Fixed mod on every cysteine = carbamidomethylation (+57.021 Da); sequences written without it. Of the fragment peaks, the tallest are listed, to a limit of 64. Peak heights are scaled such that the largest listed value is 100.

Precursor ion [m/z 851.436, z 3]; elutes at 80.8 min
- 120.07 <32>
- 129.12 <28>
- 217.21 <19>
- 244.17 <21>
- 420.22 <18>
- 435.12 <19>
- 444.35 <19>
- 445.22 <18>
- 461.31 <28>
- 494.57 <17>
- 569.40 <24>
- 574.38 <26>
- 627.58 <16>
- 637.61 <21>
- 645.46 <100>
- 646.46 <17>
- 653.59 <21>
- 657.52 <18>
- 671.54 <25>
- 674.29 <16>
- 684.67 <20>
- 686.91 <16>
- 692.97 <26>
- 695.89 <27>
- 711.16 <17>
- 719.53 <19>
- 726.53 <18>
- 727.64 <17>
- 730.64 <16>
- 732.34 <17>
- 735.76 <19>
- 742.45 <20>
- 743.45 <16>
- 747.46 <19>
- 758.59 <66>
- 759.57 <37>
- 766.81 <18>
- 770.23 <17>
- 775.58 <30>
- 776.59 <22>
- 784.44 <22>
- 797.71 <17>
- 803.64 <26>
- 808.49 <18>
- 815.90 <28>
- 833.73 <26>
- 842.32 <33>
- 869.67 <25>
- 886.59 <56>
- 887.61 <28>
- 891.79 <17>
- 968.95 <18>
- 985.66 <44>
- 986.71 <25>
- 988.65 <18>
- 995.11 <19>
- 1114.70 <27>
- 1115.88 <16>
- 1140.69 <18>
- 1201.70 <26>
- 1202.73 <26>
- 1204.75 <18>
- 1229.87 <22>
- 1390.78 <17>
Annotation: 461.31 = y4 | 574.38 = y5 +L | 645.46 = y6 +A | 758.59 = y7 +I | 886.59 = y8 +Q | 985.66 = y9 +V | 1114.70 = y10 +E | 1201.70 = y11 +S | 569.40 = b5 | 803.64 = b7 +SM[+15.9949] | 988.65 = b9 +NA | 1204.75 = b11 +SE | 784.44 = b14^2+ +FSE | 730.64 = y13-18^2+ | 711.16 = b13-18^2+ | 775.58 = b14-18^2+ | 120.07 = Imm-F | 646.46 = y6 isotope | 759.57 = y7 isotope | 887.61 = y8 isotope | 986.71 = y9 isotope | 1115.88 = y10 isotope
Plausible peptides:
  LKDVISM[+15.9949]NASEFSEVQIALNEAK	0.99
PTMs: oxidation on M7
Molecular formula: C110H182N28O39S
Intensity explained: 45%
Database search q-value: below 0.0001

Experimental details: Protease for the digest: trypsin. Instrument used: Orbitrap Eclipse. Fragments were measured at unit resolution, so match them within 0.5 m/z.